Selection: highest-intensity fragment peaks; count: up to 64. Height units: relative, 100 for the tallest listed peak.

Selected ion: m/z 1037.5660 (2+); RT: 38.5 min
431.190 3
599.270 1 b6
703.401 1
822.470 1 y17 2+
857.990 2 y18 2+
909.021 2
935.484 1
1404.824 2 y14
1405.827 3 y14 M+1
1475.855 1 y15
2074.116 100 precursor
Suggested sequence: (ac)-SETAPAAPAAPAPAEKTPVKK (0.60)
Precursor neutral mass: 2073.117 Da

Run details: The sample originates from Homo sapiens. Sample details: material: esophageal biopsy. Proteolysis: trypsin. Spectra were acquired on timsTOF Pro 2.